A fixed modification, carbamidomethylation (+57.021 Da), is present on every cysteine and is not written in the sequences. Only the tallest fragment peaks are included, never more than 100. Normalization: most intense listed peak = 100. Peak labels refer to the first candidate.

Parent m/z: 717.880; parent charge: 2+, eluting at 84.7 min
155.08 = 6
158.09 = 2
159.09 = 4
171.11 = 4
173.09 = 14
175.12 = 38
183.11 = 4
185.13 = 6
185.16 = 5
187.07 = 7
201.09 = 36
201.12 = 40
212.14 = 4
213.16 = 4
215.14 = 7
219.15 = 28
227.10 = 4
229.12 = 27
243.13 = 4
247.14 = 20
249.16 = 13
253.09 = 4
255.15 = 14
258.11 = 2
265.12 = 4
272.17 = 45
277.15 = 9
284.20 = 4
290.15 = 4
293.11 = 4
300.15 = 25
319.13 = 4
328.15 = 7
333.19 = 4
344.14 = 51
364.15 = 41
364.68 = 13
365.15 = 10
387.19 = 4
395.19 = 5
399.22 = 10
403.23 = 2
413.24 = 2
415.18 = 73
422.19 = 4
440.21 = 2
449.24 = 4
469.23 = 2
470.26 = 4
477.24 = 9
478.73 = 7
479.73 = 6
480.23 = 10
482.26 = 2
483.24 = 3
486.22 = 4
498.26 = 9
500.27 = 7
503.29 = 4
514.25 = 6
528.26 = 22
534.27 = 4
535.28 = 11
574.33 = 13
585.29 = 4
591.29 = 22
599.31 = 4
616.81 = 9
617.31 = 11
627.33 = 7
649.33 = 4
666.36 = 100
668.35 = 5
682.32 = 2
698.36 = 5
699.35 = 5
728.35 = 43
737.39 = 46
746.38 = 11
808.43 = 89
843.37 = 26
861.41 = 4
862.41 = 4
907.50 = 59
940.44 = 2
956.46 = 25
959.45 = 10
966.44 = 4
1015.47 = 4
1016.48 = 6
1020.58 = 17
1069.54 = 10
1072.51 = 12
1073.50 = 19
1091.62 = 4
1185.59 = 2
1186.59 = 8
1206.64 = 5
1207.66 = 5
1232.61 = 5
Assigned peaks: 175.12 -> y1, 272.17 -> y2, 498.26 -> y4, 666.36 -> y6, 737.39 -> y7, 808.43 -> y8, 907.50 -> y9, 1020.58 -> y10, 1091.62 -> y11, 1206.64 -> y12, 229.12 -> b2, 344.14 -> b3, 415.18 -> b4, 528.26 -> b5, 627.33 -> b6, 698.36 -> b7, 158.09 -> y1-NH3, 255.15 -> y2-NH3, 649.33 -> y6-NH3, 201.12 -> a2, 387.19 -> a4, 500.27 -> a5, 171.11 -> int. VA, 185.13 -> int. AL, 185.16 -> int. LV-CO, 187.07 -> int. DA, 213.16 -> int. LV, 227.10 -> int. PE, 284.20 -> int. ALV, 300.15 -> int. IDA, 395.19 -> int. PAPE, 399.22 -> int. DALV, 413.24 -> int. IDAL
Possible peptides: {"DIDALVAAPAPEPR": "99%"}
PTMs: none; Elemental formula: C63H103N17O21; Share of listed intensity explained: 55%; Bonds covered: 10 of 13; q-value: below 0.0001; Taxon: Ruegeria pomeroyi; Residues whose order the peaks leave open: D1-I2, P9-A10, P11-E12
Probable co-eluting peptide: AEYLLDHGMLDR, 2+, precursor 716.84. Ions: 201.09 -> b2, 290.15 -> y2, 364.15 -> b3, 403.23 -> y3, 477.24 -> b4, 534.27 -> y4, 591.29 -> y5, 728.35 -> y6, 843.37 -> y7, 956.46 -> y8, 1069.54 -> y9, 1232.61 -> y10

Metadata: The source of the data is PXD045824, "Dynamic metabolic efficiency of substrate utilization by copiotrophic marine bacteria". The study's record names Alteromonas macleodii and Ruegeria pomeroyi DSS-3. Digestion protease: trypsin. For these measurements the instrument was Orbitrap Fusion.